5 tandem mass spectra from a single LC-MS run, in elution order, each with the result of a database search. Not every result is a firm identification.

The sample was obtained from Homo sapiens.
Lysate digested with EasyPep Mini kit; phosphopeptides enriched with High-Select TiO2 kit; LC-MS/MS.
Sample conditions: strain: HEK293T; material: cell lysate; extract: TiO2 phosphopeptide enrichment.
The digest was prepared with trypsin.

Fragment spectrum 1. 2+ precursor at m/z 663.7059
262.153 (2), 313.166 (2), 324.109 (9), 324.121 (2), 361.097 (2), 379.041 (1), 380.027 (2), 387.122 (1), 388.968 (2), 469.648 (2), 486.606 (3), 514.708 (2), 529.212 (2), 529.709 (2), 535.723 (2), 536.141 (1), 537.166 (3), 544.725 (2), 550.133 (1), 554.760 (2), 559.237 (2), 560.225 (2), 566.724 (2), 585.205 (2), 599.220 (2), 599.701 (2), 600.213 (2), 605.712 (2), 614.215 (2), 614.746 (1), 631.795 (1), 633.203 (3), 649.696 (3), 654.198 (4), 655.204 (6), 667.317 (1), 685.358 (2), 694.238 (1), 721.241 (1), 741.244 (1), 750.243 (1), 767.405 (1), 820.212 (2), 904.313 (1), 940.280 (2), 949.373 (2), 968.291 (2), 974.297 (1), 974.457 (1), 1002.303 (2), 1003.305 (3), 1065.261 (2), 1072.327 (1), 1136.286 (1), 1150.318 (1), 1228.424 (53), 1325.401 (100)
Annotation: -
Rank 1: no confident match

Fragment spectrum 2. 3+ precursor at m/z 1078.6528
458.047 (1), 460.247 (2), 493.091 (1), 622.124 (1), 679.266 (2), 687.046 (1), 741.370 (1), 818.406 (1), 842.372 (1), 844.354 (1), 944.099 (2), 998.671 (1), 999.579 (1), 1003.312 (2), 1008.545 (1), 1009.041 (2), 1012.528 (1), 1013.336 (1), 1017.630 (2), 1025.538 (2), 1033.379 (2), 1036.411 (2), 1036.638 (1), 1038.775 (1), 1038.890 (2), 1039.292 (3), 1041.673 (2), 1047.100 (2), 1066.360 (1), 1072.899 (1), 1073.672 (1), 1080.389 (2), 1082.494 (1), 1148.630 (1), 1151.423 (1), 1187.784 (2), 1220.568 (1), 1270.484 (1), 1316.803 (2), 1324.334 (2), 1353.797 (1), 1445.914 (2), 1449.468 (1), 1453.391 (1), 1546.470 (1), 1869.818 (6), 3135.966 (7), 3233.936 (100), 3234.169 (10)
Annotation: -
Rank 1: no confident match

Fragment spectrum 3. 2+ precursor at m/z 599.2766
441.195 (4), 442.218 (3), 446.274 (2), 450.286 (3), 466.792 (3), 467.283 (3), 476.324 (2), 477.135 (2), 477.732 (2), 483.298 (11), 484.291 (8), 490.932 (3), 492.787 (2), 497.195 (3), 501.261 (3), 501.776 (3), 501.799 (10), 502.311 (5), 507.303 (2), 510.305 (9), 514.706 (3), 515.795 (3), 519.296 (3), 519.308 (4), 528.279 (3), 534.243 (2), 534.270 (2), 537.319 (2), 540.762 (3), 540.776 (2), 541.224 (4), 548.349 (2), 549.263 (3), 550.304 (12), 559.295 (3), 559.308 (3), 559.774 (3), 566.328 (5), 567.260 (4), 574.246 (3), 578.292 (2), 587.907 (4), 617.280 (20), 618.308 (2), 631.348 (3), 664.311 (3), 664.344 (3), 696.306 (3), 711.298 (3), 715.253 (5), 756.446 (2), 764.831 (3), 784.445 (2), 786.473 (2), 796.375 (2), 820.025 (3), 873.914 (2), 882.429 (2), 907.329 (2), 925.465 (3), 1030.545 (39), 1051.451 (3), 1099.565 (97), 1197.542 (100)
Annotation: -
Rank 1: unknown

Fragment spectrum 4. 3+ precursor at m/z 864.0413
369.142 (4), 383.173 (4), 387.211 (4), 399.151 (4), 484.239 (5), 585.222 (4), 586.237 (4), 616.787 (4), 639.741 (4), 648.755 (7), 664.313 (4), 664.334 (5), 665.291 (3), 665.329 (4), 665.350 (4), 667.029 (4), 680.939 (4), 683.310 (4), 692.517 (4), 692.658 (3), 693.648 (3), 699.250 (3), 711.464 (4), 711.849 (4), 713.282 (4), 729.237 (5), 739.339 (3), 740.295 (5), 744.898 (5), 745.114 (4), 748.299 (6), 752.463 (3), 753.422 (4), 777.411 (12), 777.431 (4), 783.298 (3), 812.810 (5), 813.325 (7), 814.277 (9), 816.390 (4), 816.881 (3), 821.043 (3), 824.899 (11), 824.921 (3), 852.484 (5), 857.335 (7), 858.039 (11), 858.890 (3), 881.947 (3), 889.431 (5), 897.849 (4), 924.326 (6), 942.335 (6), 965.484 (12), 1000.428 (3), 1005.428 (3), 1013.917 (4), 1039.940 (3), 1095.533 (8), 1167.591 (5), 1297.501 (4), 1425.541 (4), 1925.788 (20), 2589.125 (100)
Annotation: -
Rank 1: unassigned

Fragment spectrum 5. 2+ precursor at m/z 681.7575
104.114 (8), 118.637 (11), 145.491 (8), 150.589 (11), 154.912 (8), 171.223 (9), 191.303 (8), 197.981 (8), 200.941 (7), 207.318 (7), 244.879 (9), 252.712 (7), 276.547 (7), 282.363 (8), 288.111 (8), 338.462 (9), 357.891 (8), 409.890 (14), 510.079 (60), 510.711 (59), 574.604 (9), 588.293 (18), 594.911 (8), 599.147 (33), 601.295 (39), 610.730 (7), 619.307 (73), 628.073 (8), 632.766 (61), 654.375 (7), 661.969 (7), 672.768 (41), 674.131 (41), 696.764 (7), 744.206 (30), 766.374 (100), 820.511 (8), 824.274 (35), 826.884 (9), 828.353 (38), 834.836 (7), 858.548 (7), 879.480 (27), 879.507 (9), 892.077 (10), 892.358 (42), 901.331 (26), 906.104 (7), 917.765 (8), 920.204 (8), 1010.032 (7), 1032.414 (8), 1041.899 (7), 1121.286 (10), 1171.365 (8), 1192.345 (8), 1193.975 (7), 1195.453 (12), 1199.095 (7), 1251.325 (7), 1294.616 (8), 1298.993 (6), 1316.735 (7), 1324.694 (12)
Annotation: -
Rank 1: not identified